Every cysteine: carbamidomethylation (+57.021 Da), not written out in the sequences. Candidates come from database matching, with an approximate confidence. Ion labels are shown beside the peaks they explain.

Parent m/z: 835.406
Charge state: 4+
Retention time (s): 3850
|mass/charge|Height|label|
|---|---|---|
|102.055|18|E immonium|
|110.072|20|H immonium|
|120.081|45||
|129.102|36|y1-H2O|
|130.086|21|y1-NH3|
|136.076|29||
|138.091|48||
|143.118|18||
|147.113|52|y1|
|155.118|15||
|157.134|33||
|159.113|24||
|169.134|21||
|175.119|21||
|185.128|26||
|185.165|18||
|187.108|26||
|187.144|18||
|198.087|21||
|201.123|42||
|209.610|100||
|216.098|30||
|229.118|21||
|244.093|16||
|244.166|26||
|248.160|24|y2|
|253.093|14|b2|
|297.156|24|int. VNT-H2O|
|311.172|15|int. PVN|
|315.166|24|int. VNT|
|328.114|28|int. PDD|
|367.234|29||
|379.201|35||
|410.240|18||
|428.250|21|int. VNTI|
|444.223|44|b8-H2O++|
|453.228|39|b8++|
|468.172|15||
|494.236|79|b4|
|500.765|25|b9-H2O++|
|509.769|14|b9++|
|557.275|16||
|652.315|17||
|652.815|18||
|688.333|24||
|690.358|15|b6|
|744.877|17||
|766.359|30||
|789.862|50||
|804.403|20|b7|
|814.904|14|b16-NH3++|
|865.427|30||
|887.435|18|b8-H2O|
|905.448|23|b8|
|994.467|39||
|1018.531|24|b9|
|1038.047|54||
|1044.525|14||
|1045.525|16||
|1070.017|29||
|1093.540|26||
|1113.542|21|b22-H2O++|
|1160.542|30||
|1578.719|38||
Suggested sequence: HDIQPVNTINNGAIASIPDDSAVEVNCVM(+15.99)TK, favoured, 80%; alternatively HDIQPVNTINNGAIASIP(+15.99)DDSAVEVNCVMTK, outside chance, 5%
Taxon: Bacillus subtilis

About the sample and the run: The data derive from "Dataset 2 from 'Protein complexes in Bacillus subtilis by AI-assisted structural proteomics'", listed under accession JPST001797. Organism of origin: Bacillus subtilis subsp. subtilis str. 168. Sample conditions: strain: 168; material: cell debris (insoluble fraction); treatment: in-cell crosslinking with DSSO; fraction: SCX 1, SEC 6. Digest: trypsin. Run on Q Exactive HF.